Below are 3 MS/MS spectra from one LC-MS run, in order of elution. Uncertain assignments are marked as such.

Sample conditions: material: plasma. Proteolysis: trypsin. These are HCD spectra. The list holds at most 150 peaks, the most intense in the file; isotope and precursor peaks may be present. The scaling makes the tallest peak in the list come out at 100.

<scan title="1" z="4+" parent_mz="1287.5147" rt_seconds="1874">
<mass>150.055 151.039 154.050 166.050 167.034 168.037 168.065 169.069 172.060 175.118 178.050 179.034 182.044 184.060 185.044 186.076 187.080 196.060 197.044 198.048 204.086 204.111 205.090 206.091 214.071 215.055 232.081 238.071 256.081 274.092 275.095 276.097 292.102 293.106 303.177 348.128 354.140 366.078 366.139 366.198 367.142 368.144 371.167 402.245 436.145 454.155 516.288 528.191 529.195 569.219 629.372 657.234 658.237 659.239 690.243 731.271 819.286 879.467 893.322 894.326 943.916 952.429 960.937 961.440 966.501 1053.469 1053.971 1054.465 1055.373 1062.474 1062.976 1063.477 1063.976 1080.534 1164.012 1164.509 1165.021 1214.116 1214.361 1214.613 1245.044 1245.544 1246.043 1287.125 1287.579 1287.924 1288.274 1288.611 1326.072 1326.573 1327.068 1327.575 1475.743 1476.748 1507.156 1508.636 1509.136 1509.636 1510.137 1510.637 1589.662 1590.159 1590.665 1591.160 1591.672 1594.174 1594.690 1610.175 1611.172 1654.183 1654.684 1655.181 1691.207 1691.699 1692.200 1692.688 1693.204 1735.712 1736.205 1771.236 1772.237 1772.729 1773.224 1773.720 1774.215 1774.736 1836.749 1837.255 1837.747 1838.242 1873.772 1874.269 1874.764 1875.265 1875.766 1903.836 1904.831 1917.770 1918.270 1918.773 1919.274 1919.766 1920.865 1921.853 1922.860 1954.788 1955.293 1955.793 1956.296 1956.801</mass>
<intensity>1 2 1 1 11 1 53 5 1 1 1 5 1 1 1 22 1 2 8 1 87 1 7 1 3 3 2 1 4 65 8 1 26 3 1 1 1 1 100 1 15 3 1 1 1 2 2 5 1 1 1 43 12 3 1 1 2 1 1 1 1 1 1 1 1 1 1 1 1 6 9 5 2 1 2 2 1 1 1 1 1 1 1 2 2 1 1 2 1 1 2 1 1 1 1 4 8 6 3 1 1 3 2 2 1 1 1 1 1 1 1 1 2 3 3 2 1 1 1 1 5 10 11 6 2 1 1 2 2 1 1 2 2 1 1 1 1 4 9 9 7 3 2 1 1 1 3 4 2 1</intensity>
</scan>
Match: QNQC[Carbamidomethyl]FYNSSYLNVQR plus an N-glycan near 3226 Da; its composition is open (fairly high, 90%)
Measured neutral mass: 5146.030 Da
Matched peaks: 175.118 [y1], 303.177 [y2], 516.288 [y4], 629.372 [y5], 966.501 [y8], 168.065 [HexNAc-2H2O], 186.076 [HexNAc-H2O], 204.086 [HexNAc], 274.092 [NeuAc-H2O], 292.102 [NeuAc], 366.139 [HexHexNAc], 528.191 [Hex2HexNAc], 657.234 [HexHexNAcNeuAc], 960.937 [Y0++], 1062.474 [Y1++], 1164.012 [Y2++], 1326.072 [Y4++], 1920.865 [Y0], 169.069 [HexNAc-2H2O isotope], 187.080 [HexNAc-H2O isotope], 205.090 [HexNAc isotope], 206.091 [HexNAc 2nd isotope], 275.095 [NeuAc-H2O isotope], 276.097 [NeuAc-H2O 2nd isotope], 293.106 [NeuAc isotope], 367.142 [HexHexNAc isotope], 368.144 [HexHexNAc 2nd isotope], 529.195 [Hex2HexNAc isotope], 658.237 [HexHexNAcNeuAc isotope], 659.239 [HexHexNAcNeuAc 2nd isotope], 961.440 [Y0++ isotope], 1062.976 [Y1++ isotope], 1063.477 [Y1++ 2nd isotope], 1063.976 [Y1++ 3rd isotope], 1164.509 [Y2++ isotope], 1165.021 [Y2++ 2nd isotope], 1326.573 [Y4++ isotope], 1327.068 [Y4++ 2nd isotope], 1327.575 [Y4++ 3rd isotope], 1921.853 [Y0 isotope], 1922.860 [Y0 2nd isotope]

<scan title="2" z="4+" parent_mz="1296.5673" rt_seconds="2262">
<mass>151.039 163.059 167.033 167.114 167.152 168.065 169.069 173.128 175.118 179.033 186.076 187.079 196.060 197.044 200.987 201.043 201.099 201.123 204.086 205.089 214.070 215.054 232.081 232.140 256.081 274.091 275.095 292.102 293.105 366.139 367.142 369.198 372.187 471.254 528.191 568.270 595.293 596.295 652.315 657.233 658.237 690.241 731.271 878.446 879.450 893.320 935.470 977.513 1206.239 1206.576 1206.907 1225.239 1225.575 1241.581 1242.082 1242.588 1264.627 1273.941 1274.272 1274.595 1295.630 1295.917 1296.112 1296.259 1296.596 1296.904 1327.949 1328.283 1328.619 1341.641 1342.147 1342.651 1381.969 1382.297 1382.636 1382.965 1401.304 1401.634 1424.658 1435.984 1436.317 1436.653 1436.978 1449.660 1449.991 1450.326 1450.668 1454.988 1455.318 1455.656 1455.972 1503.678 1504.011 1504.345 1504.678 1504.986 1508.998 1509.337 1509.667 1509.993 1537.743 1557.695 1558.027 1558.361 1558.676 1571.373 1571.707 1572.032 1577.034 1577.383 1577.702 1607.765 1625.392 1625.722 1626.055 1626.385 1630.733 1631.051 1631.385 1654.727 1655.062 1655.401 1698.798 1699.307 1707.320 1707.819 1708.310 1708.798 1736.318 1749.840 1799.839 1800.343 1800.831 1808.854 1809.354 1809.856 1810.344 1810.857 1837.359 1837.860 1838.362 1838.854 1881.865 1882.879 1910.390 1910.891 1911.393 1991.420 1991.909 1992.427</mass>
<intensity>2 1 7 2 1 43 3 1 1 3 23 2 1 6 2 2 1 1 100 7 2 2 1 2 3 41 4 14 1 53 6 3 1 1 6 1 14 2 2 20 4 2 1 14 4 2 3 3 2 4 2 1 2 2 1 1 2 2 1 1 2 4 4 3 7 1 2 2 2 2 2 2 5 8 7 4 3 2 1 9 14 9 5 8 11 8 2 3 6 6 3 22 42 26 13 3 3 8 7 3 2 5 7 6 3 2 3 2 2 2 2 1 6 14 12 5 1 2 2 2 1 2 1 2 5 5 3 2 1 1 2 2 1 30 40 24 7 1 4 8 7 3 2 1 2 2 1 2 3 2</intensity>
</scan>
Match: SLGNVNFTVSAEALESQELC[Carbamidomethyl]GTEVPSVPEHGR plus an N-glycan near 1769 Da; its composition is open, taking the precursor as the M+1 isotope peak (fairly high, 90%)
Measured neutral mass: 5182.240 Da
Matched peaks: 175.118 [y1], 232.140 [y2], 369.198 [y3], 595.293 [y5], 878.446 [y8], 977.513 [y9], 1264.627 [y12], 1424.658 [y13], 1537.743 [y14], 1881.865 [y17], 1241.581 [y23++], 1341.641 [y25++], 201.123 [b2], 372.187 [b4], 471.254 [b5], 568.270 [b6-NH3], 173.128 [a2], 168.065 [HexNAc-2H2O], 186.076 [HexNAc-H2O], 204.086 [HexNAc], 366.139 [HexHexNAc], 528.191 [Hex2HexNAc], 1206.239 [Y1+++], 1273.941 [Y2+++], 1327.949 [Y3+++], 1381.969 [Y4+++], 1435.984 [Y5+++], 1707.320 [Y0++], 1808.854 [Y1++], 1910.390 [Y2++], 1991.420 [Y3++], 169.069 [HexNAc-2H2O isotope], 187.079 [HexNAc-H2O isotope], 205.089 [HexNAc isotope], 367.142 [HexHexNAc isotope], 596.295 [y5 isotope], 879.450 [y8 isotope], 1206.576 [Y1+++ isotope], 1206.907 [Y1+++ 2nd isotope], 1242.082 [y23++ isotope], 1242.588 [y23++ 2nd isotope], 1274.272 [Y2+++ isotope], 1328.283 [Y3+++ isotope], 1328.619 [Y3+++ 2nd isotope], 1342.147 [y25++ isotope], 1342.651 [y25++ 2nd isotope], 1382.297 [Y4+++ isotope], 1382.636 [Y4+++ 2nd isotope], 1382.965 [Y4+++ 3rd isotope], 1436.317 [Y5+++ isotope], 1436.653 [Y5+++ 2nd isotope], 1436.978 [Y5+++ 3rd isotope], 1707.819 [Y0++ isotope], 1708.310 [Y0++ 2nd isotope], 1708.798 [Y0++ 3rd isotope], 1809.354 [Y1++ isotope], 1809.856 [Y1++ 2nd isotope], 1810.344 [Y1++ 3rd isotope], 1882.879 [y17 isotope], 1910.891 [Y2++ isotope], 1911.393 [Y2++ 2nd isotope], 1991.909 [Y3++ isotope], 1992.427 [Y3++ 2nd isotope]

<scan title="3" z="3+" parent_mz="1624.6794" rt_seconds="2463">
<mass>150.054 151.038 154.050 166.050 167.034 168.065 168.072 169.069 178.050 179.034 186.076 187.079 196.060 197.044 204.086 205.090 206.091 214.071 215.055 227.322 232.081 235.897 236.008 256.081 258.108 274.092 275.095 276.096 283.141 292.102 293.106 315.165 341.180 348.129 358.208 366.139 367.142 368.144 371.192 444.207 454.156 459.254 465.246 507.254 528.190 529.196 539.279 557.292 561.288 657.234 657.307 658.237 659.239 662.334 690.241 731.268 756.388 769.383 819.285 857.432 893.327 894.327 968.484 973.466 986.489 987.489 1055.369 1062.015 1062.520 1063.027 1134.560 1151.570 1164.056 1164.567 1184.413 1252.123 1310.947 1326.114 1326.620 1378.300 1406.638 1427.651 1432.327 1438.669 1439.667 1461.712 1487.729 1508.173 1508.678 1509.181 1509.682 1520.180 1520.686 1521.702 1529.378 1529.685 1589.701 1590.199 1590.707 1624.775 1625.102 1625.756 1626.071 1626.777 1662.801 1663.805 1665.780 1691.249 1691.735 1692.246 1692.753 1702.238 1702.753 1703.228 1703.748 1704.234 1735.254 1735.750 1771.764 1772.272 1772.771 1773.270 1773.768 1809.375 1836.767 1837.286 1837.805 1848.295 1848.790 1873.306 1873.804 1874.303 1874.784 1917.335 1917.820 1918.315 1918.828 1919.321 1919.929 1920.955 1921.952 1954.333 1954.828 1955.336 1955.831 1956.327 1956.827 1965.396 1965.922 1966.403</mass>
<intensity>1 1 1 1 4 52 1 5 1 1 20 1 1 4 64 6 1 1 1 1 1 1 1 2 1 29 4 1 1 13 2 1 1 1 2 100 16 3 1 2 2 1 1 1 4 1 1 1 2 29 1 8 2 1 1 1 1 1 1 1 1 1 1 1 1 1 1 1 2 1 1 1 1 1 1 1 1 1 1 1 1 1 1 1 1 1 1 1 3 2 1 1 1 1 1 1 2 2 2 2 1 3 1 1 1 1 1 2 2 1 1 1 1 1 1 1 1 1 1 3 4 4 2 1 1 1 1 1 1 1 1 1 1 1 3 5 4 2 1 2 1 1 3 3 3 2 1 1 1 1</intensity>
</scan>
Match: none found
Measured neutral mass: 4871.016 Da